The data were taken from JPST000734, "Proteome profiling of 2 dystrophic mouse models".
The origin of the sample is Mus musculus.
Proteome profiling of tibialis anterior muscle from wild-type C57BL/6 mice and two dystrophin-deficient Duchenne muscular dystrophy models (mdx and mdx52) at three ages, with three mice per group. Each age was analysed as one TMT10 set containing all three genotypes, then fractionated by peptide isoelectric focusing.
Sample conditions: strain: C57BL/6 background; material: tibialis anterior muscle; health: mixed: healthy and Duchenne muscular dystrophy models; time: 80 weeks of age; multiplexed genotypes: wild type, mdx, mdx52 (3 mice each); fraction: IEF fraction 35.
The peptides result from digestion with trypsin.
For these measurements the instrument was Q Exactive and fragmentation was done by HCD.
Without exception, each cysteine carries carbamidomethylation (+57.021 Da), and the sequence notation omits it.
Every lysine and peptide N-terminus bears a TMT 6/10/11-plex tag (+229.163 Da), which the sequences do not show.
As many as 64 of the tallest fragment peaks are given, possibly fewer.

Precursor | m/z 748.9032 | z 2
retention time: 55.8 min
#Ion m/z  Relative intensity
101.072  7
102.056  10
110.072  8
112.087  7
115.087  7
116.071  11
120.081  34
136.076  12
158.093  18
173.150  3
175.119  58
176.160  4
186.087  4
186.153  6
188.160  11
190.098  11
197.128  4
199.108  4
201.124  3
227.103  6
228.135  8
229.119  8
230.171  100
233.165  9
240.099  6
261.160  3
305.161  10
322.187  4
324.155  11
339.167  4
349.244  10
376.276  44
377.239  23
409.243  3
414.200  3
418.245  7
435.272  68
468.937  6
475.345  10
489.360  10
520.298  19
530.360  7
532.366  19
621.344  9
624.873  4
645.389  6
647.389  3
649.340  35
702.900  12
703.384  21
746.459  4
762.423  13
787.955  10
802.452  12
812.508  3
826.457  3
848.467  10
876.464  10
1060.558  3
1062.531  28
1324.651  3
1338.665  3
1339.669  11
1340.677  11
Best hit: FE[Methyl]ELNADLFR
ID confidence: high
Competing matches: none found
Modified residues: methylation on E2; Formula: C66[13C]4H106N15[15N]O20; Cleavages seen: 8 of 9; Residues the ladder does not order: A6-D7
Peak identities: 102.056 -> imm E, 112.087 -> imm R-NH3, 120.081 -> imm F, 158.093 -> y1-NH3, 175.119 -> y1, 186.087 -> internal NA, 201.124 -> internal DL-CO, 228.135 -> internal LN, 229.119 -> internal DL, 230.171 -> cleaved tag, 233.165 -> internal LF-CO, 261.160 -> internal LF, 305.161 -> y2-NH3, 322.187 -> y2, 349.244 -> a1, 377.239 -> b1, 414.200 -> internal LNAD, 418.245 -> y3-NH3, 435.272 -> y3, 520.298 -> b2, 649.340 -> b3, 762.423 -> b4, 848.467 -> y7, 876.464 -> b5, 1062.531 -> b7